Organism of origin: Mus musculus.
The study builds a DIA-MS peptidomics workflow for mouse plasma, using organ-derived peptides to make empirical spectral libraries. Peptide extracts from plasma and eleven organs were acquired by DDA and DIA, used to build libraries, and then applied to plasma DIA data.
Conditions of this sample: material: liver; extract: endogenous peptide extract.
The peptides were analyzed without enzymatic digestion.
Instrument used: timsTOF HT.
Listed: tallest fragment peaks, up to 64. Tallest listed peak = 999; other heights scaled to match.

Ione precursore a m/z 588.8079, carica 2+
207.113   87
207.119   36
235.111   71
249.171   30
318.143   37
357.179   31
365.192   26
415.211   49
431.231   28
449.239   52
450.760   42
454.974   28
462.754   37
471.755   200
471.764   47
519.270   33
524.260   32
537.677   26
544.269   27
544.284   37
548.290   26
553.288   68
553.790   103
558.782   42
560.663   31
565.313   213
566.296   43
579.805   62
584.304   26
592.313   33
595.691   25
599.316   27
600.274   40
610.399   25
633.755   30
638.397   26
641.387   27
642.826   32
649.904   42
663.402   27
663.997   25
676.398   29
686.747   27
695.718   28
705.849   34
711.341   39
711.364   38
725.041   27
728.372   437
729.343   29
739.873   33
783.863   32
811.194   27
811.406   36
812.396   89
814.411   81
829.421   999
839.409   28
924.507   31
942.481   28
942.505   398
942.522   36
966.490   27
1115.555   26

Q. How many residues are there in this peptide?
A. 9 residues long.

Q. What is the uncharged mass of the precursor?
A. Multiplying (m/z − 1.00728) by 2 gives a neutral mass of 1175.601 Da.

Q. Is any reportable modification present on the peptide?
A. No modification to report.

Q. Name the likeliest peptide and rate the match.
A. AYLTYFRDK
Chance of being right: 99%

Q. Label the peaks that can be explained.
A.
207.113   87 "a(2)+"
207.119   36 "unassigned"
235.111   71 "unassigned"
249.171   30 "unassigned"
318.143   37 "unassigned"
357.179   31 "unassigned"
365.192   26 "unassigned"
415.211   49 "y(6)++"
431.231   28 "b(4)-H2O+"
449.239   52 "b(4)+"
450.760   42 "unassigned"
454.974   28 "unassigned"
462.754   37 "y(7)-H2O++"
471.755   200 "y(7)++"
471.764   47 "unassigned"
519.270   33 "unassigned"
524.260   32 "unassigned"
537.677   26 "unassigned"
544.269   27 "unassigned"
544.284   37 "y(8)-H2O++"
548.290   26 "unassigned"
553.288   68 "y(8)++"
553.790   103 "unassigned"
558.782   42 "unassigned"
560.663   31 "unassigned"
565.313   213 "y(4)+"
566.296   43 "unassigned"
579.805   62 "parent-H2O++"
584.304   26 "unassigned"
592.313   33 "unassigned"
595.691   25 "unassigned"
599.316   27 "unassigned"
600.274   40 "unassigned"
610.399   25 "unassigned"
633.755   30 "unassigned"
638.397   26 "unassigned"
641.387   27 "unassigned"
642.826   32 "unassigned"
649.904   42 "unassigned"
663.402   27 "unassigned"
663.997   25 "unassigned"
676.398   29 "unassigned"
686.747   27 "unassigned"
695.718   28 "unassigned"
705.849   34 "unassigned"
711.341   39 "y(5)-NH3+"
711.364   38 "unassigned"
725.041   27 "unassigned"
728.372   437 "y(5)+"
729.343   29 "unassigned"
739.873   33 "unassigned"
783.863   32 "unassigned"
811.194   27 "unassigned"
811.406   36 "y(6)-H2O+"
812.396   89 "y(6)-NH3+"
814.411   81 "unassigned"
829.421   999 "y(6)+"
839.409   28 "unassigned"
924.507   31 "unassigned"
942.481   28 "unassigned"
942.505   398 "y(7)+"
942.522   36 "unassigned"
966.490   27 "unassigned"
1115.555   26 "unassigned"